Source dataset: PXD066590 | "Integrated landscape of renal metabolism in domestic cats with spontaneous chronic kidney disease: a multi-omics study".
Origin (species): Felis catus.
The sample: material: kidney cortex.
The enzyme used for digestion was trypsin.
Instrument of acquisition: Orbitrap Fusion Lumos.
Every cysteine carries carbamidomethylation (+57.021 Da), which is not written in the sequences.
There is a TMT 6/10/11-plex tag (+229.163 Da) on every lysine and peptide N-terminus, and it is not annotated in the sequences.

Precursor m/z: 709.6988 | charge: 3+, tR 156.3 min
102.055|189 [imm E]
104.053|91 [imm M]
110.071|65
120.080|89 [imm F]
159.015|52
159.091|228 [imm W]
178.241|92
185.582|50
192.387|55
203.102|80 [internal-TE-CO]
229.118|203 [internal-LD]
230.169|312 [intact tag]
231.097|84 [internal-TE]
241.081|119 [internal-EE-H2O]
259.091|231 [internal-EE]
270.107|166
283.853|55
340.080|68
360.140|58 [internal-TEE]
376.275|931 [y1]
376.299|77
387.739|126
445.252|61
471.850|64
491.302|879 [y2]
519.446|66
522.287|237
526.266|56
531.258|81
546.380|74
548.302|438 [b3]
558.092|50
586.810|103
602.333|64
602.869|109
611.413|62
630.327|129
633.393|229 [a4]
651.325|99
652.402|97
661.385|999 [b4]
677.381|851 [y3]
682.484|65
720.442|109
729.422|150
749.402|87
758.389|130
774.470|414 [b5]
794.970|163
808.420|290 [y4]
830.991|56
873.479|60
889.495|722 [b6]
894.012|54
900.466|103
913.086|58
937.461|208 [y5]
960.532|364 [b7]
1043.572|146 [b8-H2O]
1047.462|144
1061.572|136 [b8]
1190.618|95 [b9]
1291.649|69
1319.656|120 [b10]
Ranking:
  FGNILDATEEMWDK, 99%
PTMs: only the fixed ones
Calculated mass: 2126.0760 Da
Error: -0.7 ppm
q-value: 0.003
Protein: Dehydrogenase/reductase SDR family member 4 (LOC101098145, A0ABI7ZW35)
Species: Felis catus
Observed mass: 2126.075 Da